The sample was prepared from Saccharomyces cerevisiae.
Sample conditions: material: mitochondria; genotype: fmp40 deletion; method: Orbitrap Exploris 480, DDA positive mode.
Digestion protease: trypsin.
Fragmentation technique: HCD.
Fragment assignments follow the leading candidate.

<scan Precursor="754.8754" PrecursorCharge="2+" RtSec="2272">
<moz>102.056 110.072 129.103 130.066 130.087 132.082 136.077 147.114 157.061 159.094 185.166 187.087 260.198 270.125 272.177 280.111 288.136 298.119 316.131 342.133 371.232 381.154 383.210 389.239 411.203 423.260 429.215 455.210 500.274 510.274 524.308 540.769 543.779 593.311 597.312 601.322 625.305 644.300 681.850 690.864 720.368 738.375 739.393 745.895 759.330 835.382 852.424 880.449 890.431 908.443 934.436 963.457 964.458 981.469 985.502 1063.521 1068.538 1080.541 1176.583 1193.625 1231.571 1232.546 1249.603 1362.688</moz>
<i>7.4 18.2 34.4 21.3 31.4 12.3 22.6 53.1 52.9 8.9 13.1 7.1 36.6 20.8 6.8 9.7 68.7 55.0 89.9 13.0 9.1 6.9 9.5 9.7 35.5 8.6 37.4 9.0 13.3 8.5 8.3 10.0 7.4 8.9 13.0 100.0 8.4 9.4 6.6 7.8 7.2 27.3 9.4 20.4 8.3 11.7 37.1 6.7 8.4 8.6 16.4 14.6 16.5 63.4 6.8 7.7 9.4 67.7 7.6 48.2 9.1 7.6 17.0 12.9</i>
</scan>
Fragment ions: y(1) +K 147.11 | y(2) +L 260.20 | y(3) +E 389.24 | y(5) +PD 601.32 | y(6) +H 738.38 | y(7) +N 852.42 | y(8) +E 981.47 | y(9) +V 1080.54 | y(9)^2 540.77 | y(10) +L 1193.63 | y(10)^2 597.31 | b(2) +EW 316.13 | b(3) +L 429.22 | b(7) 908.44 | y(1)-18 129.10 | y(1)-17 130.09 | y(3)-18 371.23 | y(6)-18 720.37 | y(8)-18 963.46 | y(9)-17 1063.52 | y(10)-17 1176.58 | y(11)-17 1362.69 | y(11)-17^2 681.85 | b(2)-18 298.12 | b(3)-18 411.20 | b(4)-18 510.27 | b(7)-18 890.43 | a(1) 102.06 | a(2) 288.14 | int. PDE 342.13 | int. ENH 381.15 | immonium H 110.07 | immonium W 159.09 | y(8)-18 M+1 964.46
Call: EWLVENHPDELK [99%]
Modifications: none
Elemental formula: C68H101N17O22
Mass error: +3.7 ppm
Matched intensity: 72%
Protein: Small ribosomal subunit protein bS1m (MRP51, Q02950)
Location: 159-170
Precursor neutral mass: 1507.736 Da
Order not fixed by the main ion series: E1-W2, P8-D9